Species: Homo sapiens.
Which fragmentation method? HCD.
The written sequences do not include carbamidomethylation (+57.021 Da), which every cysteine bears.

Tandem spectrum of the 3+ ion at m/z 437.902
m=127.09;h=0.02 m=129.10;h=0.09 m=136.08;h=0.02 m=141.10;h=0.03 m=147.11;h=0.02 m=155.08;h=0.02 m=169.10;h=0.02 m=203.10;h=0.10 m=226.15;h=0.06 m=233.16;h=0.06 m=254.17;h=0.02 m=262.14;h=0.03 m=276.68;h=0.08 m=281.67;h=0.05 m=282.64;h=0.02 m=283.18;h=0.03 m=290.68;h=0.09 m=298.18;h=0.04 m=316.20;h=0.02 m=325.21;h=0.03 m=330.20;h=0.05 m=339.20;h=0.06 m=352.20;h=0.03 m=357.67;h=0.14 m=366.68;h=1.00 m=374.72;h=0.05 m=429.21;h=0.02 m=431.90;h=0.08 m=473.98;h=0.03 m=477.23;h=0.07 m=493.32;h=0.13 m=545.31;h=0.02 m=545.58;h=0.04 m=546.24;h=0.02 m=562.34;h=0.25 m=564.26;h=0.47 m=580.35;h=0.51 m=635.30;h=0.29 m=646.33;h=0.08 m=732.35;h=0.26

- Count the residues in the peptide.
  13 residues long.

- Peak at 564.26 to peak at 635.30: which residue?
  Gap: 71.04 | Match: alanine (A) | Residue mass: 71.04

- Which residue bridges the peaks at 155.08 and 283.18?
  It works out to 128.10, which fits lysine (K) (residue mass 128.09).

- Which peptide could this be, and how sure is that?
  GPKPLSPASSQDK
Estimated probability: 99%

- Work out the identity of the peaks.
  366.68 y7 2+, 580.35 b6, 564.26 y5, 635.30 y6, 732.35 y7, 562.34 b6-H2O, 357.67 y7-H2O 2+, 493.32 b5, 129.10 y1-H2O, 290.68 b6 2+, 431.90 p-H2O 3+, 477.23 y4, 339.20 b7 2+, 226.15 int(PK), 330.20 b7-H2O 2+, 374.72 b8 2+, 281.67 b6-H2O 2+, 298.18 int(PLS), 283.18 b3, 262.14 y2, 141.10 int(PA-CO), 147.11 y1, 127.09 a2, 169.10 int(PA), 282.64 y5 2+, 155.08 b2

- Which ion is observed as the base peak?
  What appears at m/z 366.68 is y7 2+, namely the last 7 residues (PASSQDK), charge 2+.

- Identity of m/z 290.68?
  The annotation at m/z 290.68 is b6 2+, which stands for the first 6 residues (GPKPLS), charge 2+.

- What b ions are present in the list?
  b2, b3, b5, b6, b7 and b8.